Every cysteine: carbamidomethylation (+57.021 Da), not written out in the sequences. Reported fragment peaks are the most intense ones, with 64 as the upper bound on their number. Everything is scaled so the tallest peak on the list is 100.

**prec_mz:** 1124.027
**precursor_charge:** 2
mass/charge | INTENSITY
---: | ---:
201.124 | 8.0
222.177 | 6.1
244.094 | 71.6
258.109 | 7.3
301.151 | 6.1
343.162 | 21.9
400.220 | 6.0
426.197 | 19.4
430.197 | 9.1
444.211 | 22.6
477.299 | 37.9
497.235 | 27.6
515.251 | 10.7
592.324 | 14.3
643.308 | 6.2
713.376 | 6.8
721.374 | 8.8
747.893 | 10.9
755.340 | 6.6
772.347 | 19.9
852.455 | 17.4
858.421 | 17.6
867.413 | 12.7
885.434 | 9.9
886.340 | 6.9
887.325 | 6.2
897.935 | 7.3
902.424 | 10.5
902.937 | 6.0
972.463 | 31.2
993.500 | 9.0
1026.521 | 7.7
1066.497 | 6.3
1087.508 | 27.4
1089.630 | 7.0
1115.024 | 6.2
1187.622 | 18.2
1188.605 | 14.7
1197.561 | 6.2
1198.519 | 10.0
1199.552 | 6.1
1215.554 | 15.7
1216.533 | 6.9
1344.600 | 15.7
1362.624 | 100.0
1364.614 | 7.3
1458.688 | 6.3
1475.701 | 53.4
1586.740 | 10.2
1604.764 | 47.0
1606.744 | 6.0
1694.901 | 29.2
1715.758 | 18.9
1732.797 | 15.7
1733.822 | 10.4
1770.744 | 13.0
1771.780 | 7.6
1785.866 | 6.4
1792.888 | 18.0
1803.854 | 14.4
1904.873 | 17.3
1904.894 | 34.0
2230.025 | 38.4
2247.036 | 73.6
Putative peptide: DQVTAQEIFQDNHEDGPTAK[Label:2H(4)] [0.99]
Mods: a SILAC label on K20
Theoretical neutral mass: 2246.0389 Da
Share of listed intensity explained: 70%
From protein: X-ray repair cross-complementing protein 5 (XRCC5, P13010)
Precursor neutral mass: 2246.039 Da
Stretches of unproven order: G16-T18, A19-K20
Fragment ions:
- 222.177: y2
- 477.299: y5
- 592.324: y6
- 721.374: y7
- 858.421: y8
- 972.463: y9
- 1087.508: y10
- 1215.554: y11
- 1362.624: y12
- 1475.701: y13
- 1604.764: y14
- 1732.797: y15
- 1803.854: y16
- 902.424: y16²⁺
- 1904.894: y17
- 1066.497: y19²⁺
- 244.094: b2
- 343.162: b3
- 444.211: b4
- 515.251: b5
- 643.308: b6
- 772.347: b7
- 885.434: b8
- 1770.744: b15
- 1197.561: y11-H2O
- 1198.519: y11-NH3
- 1344.600: y12-H2O
- 1458.688: y13-NH3
- 1586.740: y14-H2O
- 1715.758: y15-NH3
- 1785.866: y16-H2O
- 426.197: b4-H2O
- 497.235: b5-H2O
- 867.413: b8-H2O
- 755.340: b13-NH3²⁺
- 1115.024: precursor-H2O²⁺
- 201.124: int(VT)
- 258.109: int(QE)
- 301.151: int(TAQ)
- 400.220: int(QVTA)
- 430.197: int(TAQE)

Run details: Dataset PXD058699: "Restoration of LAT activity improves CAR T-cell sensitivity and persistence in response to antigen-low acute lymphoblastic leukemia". The sample derives from Homo sapiens. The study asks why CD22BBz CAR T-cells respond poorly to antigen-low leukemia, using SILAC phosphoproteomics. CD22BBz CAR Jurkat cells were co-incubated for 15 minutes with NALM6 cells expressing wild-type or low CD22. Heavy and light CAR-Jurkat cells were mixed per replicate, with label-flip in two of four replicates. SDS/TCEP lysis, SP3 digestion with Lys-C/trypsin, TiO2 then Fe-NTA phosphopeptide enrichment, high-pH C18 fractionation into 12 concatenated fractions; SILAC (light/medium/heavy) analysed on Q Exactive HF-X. Protease for the digest: trypsin. MS/MS acquired on Q Exactive HF-X. The peak lists were processed by MaxQuant, which moves fragments of known charge to their 1+ m/z.